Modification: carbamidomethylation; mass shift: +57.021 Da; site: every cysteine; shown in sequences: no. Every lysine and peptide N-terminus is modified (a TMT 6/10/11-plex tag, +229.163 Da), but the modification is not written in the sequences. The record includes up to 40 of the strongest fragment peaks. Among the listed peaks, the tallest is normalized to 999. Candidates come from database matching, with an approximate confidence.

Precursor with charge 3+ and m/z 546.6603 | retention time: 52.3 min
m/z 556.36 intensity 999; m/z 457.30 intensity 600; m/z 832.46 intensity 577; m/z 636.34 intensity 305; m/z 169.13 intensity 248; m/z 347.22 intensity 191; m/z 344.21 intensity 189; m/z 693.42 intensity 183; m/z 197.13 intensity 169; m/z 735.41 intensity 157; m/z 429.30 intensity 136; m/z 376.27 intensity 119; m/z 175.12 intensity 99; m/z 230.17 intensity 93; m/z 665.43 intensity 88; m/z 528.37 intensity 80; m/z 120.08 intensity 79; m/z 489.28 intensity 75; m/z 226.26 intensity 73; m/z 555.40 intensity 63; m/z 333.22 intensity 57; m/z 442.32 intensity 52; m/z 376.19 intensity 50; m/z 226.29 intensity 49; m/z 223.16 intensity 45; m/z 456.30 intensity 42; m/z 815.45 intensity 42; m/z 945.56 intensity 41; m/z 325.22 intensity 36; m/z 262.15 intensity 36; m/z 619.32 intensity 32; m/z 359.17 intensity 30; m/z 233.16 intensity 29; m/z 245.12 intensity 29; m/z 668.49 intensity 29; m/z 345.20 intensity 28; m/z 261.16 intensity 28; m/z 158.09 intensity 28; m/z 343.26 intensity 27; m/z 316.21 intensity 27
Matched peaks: 175.12 (y1 +R) | 262.15 (y2 +S) | 376.19 (y3 +N) | 489.28 (y4 +L) | 636.34 (y5 +F) | 735.41 (y6 +V) | 832.46 (y7 +P) | 945.56 (y8 +L) | 344.21 (b1 +N) | 457.30 (b2 +I) | 556.36 (b3 +V) | 693.42 (b4 +H) | 347.22 (b4++) | 158.09 (y1-NH3) | 245.12 (y2-NH3) | 359.17 (y3-NH3) | 619.32 (y5-NH3) | 815.45 (y7-NH3) | 316.21 (a1) | 429.30 (a2) | 528.37 (a3) | 665.43 (a4) | 169.13 (internal-PV-CO) | 197.13 (internal-PV) | 233.16 (internal-FL-CO) | 261.16 (internal-FL) | 120.08 (imm. F) | 230.17 (cleaved tag)
Peptide: NIVHLPVFLNSR
Conf.: 0.99
PTMs: only the fixed ones | Precursor mass error: -1.5 ppm | Bonds covered: 11 of 11 | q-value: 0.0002 | Protein match: Kinase D-interacting substrate of 220 kDa (KIDINS220, Q9ULH0) | Residues: 836-847 | Residues whose order the peaks leave open: none

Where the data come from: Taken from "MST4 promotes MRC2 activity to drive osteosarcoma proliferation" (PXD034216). The sample derives from Homo sapiens. Protease for the digest: trypsin. The instrument was Orbitrap Fusion, and the fragmentation method was HCD.